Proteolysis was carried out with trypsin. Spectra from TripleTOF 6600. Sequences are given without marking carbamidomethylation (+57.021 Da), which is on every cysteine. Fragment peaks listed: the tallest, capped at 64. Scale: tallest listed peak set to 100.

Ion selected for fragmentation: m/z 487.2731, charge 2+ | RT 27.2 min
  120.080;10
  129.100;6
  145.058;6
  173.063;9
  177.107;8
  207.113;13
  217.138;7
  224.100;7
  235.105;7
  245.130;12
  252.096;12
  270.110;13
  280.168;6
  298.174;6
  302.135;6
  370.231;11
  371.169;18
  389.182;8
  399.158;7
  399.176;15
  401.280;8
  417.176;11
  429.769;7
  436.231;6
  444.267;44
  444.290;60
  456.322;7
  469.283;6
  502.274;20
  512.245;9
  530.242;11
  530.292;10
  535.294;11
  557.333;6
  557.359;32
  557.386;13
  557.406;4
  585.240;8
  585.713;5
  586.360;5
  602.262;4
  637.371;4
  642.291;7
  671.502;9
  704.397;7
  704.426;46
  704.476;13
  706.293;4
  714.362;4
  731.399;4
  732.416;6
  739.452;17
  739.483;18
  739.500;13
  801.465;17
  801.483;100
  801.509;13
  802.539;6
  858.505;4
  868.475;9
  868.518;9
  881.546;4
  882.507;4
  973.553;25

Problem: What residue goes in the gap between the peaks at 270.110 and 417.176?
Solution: That is a gap of 147.066, so it matches phenylalanine (F) (residue mass 147.068).

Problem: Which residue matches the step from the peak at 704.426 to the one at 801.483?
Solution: The spacing of 97.057 matches proline (P), whose residue mass is 97.053.

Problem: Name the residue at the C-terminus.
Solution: Lysine (K)

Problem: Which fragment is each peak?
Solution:
y7: 801.483
y4: 444.290
y6: 704.426
y5: 557.359
b3: 270.110
b3-H2O: 252.096
b4: 417.176
imm. F: 120.080
b5-H2O: 512.245
a4: 389.182
a2: 145.058
int(IPS): 298.174
y8: 858.505

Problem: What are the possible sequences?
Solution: DGPFIPSLK
Posterior probability: 95%